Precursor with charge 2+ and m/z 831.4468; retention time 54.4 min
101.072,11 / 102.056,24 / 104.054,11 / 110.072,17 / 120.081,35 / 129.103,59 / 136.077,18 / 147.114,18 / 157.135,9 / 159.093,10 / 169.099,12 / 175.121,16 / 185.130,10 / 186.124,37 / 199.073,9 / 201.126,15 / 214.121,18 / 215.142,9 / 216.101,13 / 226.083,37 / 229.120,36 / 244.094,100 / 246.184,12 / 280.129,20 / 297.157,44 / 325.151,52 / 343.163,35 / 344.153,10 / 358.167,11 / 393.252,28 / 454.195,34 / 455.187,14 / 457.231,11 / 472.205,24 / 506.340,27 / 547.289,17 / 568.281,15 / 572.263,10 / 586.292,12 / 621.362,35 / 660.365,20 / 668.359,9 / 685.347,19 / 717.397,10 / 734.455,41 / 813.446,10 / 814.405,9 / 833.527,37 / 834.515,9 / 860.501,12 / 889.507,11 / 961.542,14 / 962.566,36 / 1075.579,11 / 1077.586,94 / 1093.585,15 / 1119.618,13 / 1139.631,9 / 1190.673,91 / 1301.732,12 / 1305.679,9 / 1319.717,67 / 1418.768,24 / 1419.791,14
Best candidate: ENVELDEVIDLFVK
How sure: 0.90
Mods: none
Elemental formula: C75H120N16O26
Monoisotopic mass: 1660.8560 Da
Share of listed intensity explained: 71%
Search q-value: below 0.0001
Protein match: CBS domain (MMP1252, Q6LXU5)
Protein positions: 97-110
Species: Methanococcus maripaludis
Precursor neutral mass: 1660.879 Da
Labelled peaks:
| m/z | ion |
|---|---|
| 147.114 | y(1) |
| 246.184 | y(2) |
| 393.252 | y(3) |
| 506.340 | y(4) |
| 621.362 | y(5) |
| 734.455 | y(6) |
| 833.527 | y(7) |
| 962.566 | y(8) |
| 1077.586 | y(9) |
| 1190.673 | y(10) |
| 1319.717 | y(11) |
| 660.365 | y(11)++ |
| 1418.768 | y(12) |
| 244.094 | b(2) |
| 343.163 | b(3) |
| 472.205 | b(4) |
| 129.103 | y(1)-H2O |
| 1301.732 | y(11)-H2O |
| 226.083 | b(2)-H2O |
| 325.151 | b(3)-H2O |
| 454.195 | b(4)-H2O |
| 455.187 | b(4)-NH3 |
| 102.056 | a(1) |
| 216.101 | a(2) |
| 186.124 | internal NV-CO |
| 201.126 | internal VE-CO |
| 214.121 | internal NV |
| 229.120 | internal VE |
| 457.231 | internal VELD |
| 120.081 | Imm-F |

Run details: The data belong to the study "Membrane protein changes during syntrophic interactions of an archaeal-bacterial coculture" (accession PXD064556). Species in the dataset: Nitratidesulfovibrio vulgaris str. Hildenborough and Methanococcus maripaludis S2. Experimental condition: material: whole cells; medium: CCMA medium, anaerobic, 37 °C; time: stationary phase. Protease for the digest: trypsin. Data were collected with HCD fragmentation on Orbitrap Exploris 480.